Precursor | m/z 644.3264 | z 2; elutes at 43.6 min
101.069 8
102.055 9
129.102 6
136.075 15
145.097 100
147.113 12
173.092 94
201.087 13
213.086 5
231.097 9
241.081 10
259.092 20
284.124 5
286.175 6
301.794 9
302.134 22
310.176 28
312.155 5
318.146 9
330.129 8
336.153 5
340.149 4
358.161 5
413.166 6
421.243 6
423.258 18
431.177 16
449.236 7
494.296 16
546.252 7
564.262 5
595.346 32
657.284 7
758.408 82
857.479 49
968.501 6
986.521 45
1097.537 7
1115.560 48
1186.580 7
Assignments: 147.113 y1 +K | 310.176 y2 +Y | 423.258 y3 +L | 494.296 y4 +A | 595.346 y5 +T | 758.408 y6 +Y | 857.479 y7 +V | 986.521 y8 +E | 1115.560 y9 +E | 173.092 b2 +TA | 302.134 b3 +E | 431.177 b4 +E | 129.102 y1-18 | 968.501 y8-18 | 284.124 b3-18 | 413.166 b4-18 | 145.097 a2 | 201.087 internal AE | 231.097 internal EE-28 | 241.081 internal EE-18 | 259.092 internal EE | 286.175 internal TAL | 318.146 internal YTA-18 | 330.129 internal AEE | 336.153 internal YTA | 340.149 internal EEV-18 | 358.161 internal EEV | 449.236 internal YTAL | 102.055 immonium E | 136.075 immonium Y
Matches: {"TAEEVYTALYK": "99%"}
Modified residues: none | Error: -0.9 ppm | Bonds covered: 9 of 10 | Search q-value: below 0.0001 | Order not fixed by the main ion series: T1-A2

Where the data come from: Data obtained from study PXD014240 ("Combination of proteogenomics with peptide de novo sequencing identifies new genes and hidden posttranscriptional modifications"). Sampled organism(s): Sordaria macrospora. Experimental condition: strain: R19027 (wild type); genotype: wild type; genome: PRJNA391581; material: mycelium; time: 7 days; medium: BMM liquid medium; method: trypsin digestion, pH 8. The protein sample was treated with trypsin for digestion.